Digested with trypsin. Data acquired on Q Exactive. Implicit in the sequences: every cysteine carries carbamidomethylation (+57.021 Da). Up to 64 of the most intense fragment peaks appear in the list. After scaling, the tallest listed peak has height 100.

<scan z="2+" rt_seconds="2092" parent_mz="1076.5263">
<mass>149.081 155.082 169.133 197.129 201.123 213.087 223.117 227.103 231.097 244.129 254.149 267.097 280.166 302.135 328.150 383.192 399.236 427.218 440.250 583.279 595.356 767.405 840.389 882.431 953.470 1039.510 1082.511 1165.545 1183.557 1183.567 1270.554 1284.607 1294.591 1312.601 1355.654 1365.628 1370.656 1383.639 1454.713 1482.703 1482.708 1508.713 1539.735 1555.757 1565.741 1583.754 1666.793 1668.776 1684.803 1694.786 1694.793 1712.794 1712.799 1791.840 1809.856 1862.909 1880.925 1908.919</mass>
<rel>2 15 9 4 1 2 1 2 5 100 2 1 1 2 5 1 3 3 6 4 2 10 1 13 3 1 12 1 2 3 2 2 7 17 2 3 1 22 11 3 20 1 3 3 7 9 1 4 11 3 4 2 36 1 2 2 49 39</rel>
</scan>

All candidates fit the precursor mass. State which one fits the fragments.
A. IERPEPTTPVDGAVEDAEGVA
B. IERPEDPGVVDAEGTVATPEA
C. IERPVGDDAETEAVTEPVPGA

Answer: C
Counting the matched b and y ions gives 1 for A, 2 for B and 16 for C.

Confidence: 99%
Interpreted peaks: 244.13 is y(3), 440.25 is y(5), 399.24 is b(3), 595.36 is b(5), 767.41 is b(7), 882.43 is b(8), 953.47 is b(9), 1082.51 is b(10), 1183.56 is b(11), 1312.60 is b(12), 1383.64 is b(13), 1482.71 is b(14), 1583.75 is b(15), 1712.80 is b(16), 1809.86 is b(17), 1908.92 is b(18), 1165.55 is b(11)-H2O, 583.28 is b(11)-H2O 2+, 1294.59 is b(12)-H2O, 1365.63 is b(13)-H2O, 1565.74 is b(15)-H2O, 1694.79 is b(16)-H2O, 1791.84 is b(17)-H2O, 1284.61 is a(12), 1454.71 is a(14), 1555.76 is a(15), 1684.80 is a(16), 1880.93 is a(18), 155.08 is int. PG, 169.13 is int. PV-CO, 197.13 is int. PV, 201.12 is int. VT, 213.09 is int. ET-H2O, 227.10 is int. EP, 231.10 is int. ET, 254.15 is int. PVG, 302.14 is int. AET, 328.15 is int. TEP, 427.22 is int. VTEP